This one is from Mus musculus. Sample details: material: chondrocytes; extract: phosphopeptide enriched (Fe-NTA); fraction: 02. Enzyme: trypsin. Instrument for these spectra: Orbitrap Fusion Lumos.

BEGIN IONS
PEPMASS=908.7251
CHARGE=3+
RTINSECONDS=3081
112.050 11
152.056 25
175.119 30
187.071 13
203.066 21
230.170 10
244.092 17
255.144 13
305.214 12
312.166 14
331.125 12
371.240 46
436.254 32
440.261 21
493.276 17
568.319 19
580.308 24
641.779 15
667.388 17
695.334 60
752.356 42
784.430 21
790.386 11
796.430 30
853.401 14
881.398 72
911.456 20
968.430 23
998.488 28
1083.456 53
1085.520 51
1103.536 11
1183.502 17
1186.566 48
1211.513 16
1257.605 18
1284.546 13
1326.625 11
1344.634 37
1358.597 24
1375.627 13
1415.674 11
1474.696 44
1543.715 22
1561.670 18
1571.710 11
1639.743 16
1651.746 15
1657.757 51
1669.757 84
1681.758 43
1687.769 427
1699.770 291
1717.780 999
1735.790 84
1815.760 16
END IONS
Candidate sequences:
* (+304.21)-MGSDGESDQASATSSDEVQS(+79.97)PVR (confidence 99%)
Elemental formula: C98[13C]7H172N29[15N]2O49PS
Theoretical neutral mass: 2723.1554 Da
Bonds covered: 13 of 22
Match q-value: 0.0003
From protein: Cyclin-dependent kinase 16 (Cdk16, Q04735)
Protein positions: 76-98
Protein's organism: Mus musculus
Neutral mass: 2723.153 Da
Ions assigned: b6 = 881.398, b4 = 695.334, b8 = 1083.456, y10-H3PO4 = 1085.520, y11-H3PO4 = 1186.566, y3 = 371.240, b5 = 752.356, y13-H3PO4 = 1344.634, b1 = 436.254, y1 = 175.119, y7-H3PO4 = 796.430, y9-H3PO4 = 998.488, b3 = 580.308, b7 = 968.430, y4-H3PO4 = 440.261, y8-H3PO4 = 911.456, y5-H3PO4 = 568.319, y12-H3PO4 = 1257.605, y6-H3PO4 = 667.388, b2 = 493.276, y10 = 1183.502, b9 = 1211.513, a6 = 853.401, y11 = 1284.546, whole tag = 305.214, internal SDQ = 331.125, y14-H3PO4 = 1415.674